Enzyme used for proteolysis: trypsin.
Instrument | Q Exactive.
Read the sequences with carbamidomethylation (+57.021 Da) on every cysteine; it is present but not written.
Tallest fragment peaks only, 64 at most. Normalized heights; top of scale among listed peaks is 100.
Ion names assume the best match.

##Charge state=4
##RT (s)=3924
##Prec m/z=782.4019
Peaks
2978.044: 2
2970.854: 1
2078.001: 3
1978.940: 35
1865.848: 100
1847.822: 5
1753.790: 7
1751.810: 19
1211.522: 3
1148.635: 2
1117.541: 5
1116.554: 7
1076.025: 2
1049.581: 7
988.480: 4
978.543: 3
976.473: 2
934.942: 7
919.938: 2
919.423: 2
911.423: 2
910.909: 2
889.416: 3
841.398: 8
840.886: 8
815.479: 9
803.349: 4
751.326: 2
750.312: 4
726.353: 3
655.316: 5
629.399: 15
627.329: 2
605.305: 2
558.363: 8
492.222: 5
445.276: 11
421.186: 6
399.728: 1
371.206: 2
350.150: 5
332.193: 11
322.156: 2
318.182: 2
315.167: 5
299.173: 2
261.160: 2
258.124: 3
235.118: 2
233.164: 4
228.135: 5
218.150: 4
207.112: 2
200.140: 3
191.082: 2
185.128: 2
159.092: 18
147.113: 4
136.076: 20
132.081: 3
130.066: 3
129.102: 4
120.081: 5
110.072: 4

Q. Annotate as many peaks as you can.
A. y1 +K 147.113, y2 +A 218.150, y3 +N 332.193, y4 +L 445.276, y5 +I 558.363, y6 +A 629.399, y7 +W 815.479, y8 +Y 978.543, y9 +A 1049.581, y10 +V 1148.635, b2 +IF 261.160, b3 +G 318.182, b6 +AEH 655.316, b7 +A 726.353, b8 +Y 889.416, b9 +V 988.480, b10 +Q 1116.554, b16++ 840.886, b17 +A 1751.810, b18 +N 1865.848, b19 +I 1978.940, b20 +V 2078.001, y1-H2O 129.102, y2-H2O 200.140, y3-NH3 315.167, y7-NH3++ 399.728, b4-H2O 371.206, b18-H2O 1847.822, a2 233.164, a6 627.329, internal AI 185.128, internal VQ 228.135, internal PH 235.118, internal WA 258.124, internal ANI 299.173, internal YW-CO 322.156, internal YW 350.150, internal AYW 421.186, internal AYWA 492.222, H immonium 110.072, F immonium 120.081, Y immonium 136.076, W immonium 159.092

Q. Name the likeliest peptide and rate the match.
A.
1) IFGAEHAYVQPHSGADANIVAYWAILNAK (0.99)

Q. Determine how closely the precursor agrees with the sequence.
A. Referenced to the computed m/z of 782.4004, the error is +2.0 ppm.

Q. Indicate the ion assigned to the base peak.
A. At m/z 1865.848 the ion is b18, which denotes the first 18 residues (IFGAEHAYVQPHSGADAN), charge 1+.